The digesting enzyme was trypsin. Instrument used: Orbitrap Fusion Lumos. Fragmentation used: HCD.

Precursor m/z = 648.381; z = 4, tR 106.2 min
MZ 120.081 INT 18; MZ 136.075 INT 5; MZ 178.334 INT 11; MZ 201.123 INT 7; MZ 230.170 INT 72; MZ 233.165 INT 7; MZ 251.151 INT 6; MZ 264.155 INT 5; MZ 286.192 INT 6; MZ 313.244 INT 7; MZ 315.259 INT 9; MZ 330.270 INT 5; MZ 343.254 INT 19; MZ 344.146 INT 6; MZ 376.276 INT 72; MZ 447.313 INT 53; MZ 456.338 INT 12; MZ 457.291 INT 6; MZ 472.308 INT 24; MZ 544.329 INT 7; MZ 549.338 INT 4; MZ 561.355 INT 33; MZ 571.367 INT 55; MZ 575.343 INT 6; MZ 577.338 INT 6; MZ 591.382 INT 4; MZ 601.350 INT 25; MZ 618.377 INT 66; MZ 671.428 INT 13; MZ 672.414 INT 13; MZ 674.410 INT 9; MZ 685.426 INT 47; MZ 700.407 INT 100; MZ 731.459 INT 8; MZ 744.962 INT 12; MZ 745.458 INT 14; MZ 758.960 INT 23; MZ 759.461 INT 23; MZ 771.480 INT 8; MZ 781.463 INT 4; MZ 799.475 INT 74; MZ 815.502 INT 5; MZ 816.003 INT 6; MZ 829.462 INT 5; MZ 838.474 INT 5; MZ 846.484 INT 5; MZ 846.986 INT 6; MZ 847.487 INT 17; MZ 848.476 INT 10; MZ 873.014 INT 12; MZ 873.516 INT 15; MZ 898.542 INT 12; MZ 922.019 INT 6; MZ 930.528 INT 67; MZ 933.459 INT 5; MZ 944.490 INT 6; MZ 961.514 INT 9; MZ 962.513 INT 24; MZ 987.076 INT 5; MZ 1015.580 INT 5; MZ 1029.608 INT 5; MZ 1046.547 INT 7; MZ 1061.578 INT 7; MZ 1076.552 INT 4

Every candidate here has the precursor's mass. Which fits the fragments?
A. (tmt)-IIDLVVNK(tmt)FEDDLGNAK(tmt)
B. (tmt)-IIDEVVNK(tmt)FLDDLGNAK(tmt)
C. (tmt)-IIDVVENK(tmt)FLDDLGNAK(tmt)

Option B.

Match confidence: 99%
Fragment matches: {"120.081": "Imm-F", "230.170": "whole tag", "315.259": "a1", "343.254": "b1", "344.146": "internal DEV", "376.276": "y1", "447.313": "y2", "456.338": "b2", "472.308": "internal NK(tmt)", "544.329": "y3-NH3", "561.355": "y3", "571.367": "b3", "601.350": "y4-NH3", "618.377": "y4", "672.414": "a4", "685.426": "b8(2+)", "700.407": "b4", "731.459": "y5", "758.960": "b9(2+)", "759.461": "b9(2+)+i", "771.480": "a5", "781.463": "b5-H2O", "799.475": "b5", "815.502": "b10(2+)", "816.003": "b10(2+)+i", "829.462": "y6-NH3", "838.474": "y11-NH3(2+)", "846.484": "y6", "846.986": "y11(2+)", "873.014": "b11(2+)", "873.516": "b11(2+)+i", "898.542": "b6", "922.019": "b12-NH3(2+)", "930.528": "b12(2+)", "944.490": "y7-NH3", "961.514": "y7", "987.076": "b13(2+)", "1015.580": "b14(2+)"}